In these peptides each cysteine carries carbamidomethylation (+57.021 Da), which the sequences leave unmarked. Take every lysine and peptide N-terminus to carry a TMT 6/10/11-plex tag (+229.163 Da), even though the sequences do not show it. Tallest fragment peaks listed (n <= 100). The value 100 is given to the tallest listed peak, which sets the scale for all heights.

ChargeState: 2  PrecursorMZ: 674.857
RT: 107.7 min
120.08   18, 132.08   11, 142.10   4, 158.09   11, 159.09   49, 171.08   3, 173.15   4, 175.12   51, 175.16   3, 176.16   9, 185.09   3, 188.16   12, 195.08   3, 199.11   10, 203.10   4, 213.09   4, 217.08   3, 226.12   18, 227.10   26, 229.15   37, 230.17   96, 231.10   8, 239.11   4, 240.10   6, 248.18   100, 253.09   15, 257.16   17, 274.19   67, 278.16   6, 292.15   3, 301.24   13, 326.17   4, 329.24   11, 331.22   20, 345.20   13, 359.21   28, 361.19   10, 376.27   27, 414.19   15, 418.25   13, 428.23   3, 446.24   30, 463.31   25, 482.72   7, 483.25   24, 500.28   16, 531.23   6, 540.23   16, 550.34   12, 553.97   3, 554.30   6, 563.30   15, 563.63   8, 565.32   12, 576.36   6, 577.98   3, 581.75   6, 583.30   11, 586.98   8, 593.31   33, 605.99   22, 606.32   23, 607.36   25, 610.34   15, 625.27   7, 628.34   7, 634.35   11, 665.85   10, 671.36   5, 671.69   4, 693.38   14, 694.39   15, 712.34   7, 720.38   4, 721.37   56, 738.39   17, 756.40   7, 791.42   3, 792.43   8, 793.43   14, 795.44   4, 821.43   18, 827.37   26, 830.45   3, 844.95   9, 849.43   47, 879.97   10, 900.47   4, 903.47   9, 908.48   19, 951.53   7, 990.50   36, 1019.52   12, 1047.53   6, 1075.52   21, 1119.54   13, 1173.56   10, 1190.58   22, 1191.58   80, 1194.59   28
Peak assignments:
175.12	y1 +R
274.19	y2 +V
500.28	y4 +PE
628.34	y5 +Q
756.40	y6 +Q
903.47	y7 +F
990.50	y8 +S
359.21	b1 +E
446.24	b2 +S
593.31	b3 +F
721.37	b4 +Q
849.43	b5 +Q
1075.52	b7 +PE
158.09	y1-NH3
257.16	y2-NH3
483.25	y4-NH3
738.39	y6-H2O
428.23	b2-H2O
331.22	a1
418.25	a2
565.32	a3
693.38	a4
821.43	a5
1047.53	a7
665.85	parent-H2O^2
326.17	PEV internal
120.08	immonium F
230.17	intact tag
ID: ESFQQPEVR (confidence 99%)
PTMs: only the fixed ones; Calculated monoisotopic mass: 1347.6986 Da; Explained intensity: 41%; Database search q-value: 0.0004; From protein: NAD-capped RNA hydrolase NUDT12 (NUDT12, Q9BQG2); Precursor neutral mass: 1347.699 Da

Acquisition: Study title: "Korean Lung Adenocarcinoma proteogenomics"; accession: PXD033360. Source organism: Homo sapiens. Sample conditions: material: lung tissue; clinical group: never-smoker lung adenocarcinoma without EGFR or ALK alteration; extract: tryptic peptides, high-pH reversed-phase fraction, global proteome; fraction: 18. Digestion of the proteins employed trypsin. Fragmentation: HCD; instrument: Q Exactive.